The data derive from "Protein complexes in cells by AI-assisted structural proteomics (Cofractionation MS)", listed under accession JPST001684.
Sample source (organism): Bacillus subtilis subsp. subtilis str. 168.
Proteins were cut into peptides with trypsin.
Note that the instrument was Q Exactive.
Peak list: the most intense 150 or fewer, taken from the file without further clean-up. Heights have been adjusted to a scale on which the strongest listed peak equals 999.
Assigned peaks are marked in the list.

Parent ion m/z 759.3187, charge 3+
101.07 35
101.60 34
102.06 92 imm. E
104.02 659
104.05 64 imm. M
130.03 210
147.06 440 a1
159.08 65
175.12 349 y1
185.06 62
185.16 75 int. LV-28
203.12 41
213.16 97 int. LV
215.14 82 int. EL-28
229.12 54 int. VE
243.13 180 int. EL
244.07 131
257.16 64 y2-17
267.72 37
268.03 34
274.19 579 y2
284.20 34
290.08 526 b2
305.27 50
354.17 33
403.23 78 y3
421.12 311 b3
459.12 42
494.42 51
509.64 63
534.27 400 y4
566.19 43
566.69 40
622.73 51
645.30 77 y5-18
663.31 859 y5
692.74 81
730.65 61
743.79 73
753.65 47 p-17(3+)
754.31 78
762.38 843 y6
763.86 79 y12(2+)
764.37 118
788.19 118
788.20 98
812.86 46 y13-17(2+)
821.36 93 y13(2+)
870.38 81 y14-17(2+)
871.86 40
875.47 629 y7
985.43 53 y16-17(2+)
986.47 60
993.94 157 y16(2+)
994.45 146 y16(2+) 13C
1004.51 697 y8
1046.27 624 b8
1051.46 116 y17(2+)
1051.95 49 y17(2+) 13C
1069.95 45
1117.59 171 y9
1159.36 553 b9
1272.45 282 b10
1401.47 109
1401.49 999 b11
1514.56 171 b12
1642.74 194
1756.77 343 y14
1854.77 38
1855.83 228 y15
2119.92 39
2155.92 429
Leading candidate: C(+71.04)DMVDDEELLELVEMEVR, carrying a calcium ion in place of two protons (+37.947 Da) at an undetermined site
Confidence: tentative